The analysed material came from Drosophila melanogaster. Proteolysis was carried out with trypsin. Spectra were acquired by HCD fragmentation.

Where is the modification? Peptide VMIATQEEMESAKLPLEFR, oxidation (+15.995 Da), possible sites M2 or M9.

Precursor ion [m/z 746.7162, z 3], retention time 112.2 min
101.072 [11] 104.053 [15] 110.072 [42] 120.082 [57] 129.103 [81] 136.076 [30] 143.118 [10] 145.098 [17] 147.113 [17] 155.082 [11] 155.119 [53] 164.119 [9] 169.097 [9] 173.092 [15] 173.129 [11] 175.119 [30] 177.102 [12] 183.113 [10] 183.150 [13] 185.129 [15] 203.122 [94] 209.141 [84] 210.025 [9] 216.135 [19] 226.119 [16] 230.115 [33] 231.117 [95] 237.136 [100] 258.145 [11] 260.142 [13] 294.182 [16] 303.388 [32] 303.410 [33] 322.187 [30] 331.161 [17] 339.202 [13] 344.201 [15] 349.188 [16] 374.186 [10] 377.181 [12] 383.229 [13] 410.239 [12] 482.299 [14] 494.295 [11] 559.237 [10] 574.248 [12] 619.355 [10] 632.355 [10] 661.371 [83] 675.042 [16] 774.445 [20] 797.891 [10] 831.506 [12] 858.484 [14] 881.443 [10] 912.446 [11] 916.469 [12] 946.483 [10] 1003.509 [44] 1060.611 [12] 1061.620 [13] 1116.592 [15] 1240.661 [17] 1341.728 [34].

The answer is M9, corresponding to VMIATQEEM[Oxidation]ESAKLPLEFR. A modification at M9 accounts for b2 at 231.117, b3 at 344.201 and y15++ at 912.446, whereas one at M2 does not.

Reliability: firm, 99%
Explained peaks: 231.117 is b2 | 203.122 is a2 | 661.371 is y5 | 120.082 is imm F | 322.187 is y2 | 175.119 is y1 | 774.445 is y6 | 226.119 is y3++ | 344.201 is b3 | 104.053 is imm M | 1061.620 is y9 13C | 1060.611 is y9 | 912.446 is y15++ | 101.072 is imm Q | 797.891 is y13++